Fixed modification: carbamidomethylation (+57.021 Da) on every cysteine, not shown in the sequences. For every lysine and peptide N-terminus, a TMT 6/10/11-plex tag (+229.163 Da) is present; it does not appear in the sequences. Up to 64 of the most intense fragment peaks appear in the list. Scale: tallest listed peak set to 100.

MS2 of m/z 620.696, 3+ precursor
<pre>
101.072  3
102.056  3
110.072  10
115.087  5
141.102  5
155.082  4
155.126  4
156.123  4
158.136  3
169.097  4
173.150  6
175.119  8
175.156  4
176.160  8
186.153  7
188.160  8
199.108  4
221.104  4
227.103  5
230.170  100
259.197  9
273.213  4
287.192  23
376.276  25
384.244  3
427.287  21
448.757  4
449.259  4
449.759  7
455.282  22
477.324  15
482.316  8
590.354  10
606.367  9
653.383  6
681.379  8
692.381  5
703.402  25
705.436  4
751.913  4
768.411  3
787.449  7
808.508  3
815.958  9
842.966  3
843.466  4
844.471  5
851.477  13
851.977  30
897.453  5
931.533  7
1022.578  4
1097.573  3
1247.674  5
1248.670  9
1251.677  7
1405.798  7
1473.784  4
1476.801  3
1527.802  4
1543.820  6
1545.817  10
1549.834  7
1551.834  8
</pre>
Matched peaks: [(376.276, "y1 +K"), (477.324, "y2 +T"), (606.367, "y3 +E"), (482.316, "y4 2+ +K"), (590.354, "y6 2+ +SE"), (1405.798, "y8 +PE"), (703.402, "y8 2+"), (787.449, "y10 2+ +PA"), (287.192, "b1 +G"), (384.244, "b2 +P"), (455.282, "b3 +A"), (681.379, "b5 +PE"), (768.411, "b6 +S"), (897.453, "b7 +E"), (692.381, "b9 2+ +KE"), (259.197, "a1"), (427.287, "a3"), (653.383, "a5"), (102.056, "imm. E"), (230.170, "tag ion")]
Top candidate: GPAPESEKETK [0.99]
Mods: only the fixed ones
Elemental formula: C73[13C]12H141N16[15N]3O26
Share of listed intensity explained: 54%
Bonds covered: 9 of 10
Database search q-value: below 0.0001
Protein match: Mast cell carboxypeptidase A (Cpa3, P15089)
Neutral mass: 1859.066 Da
Residues whose order the peaks leave open: P4-E5

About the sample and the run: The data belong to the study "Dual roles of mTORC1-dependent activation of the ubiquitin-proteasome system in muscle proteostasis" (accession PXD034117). The biological material was derived from Mus musculus. The sample: material: skeletal muscle. The peptides come from proteins digested with trypsin. MS instrument: Q Exactive HF.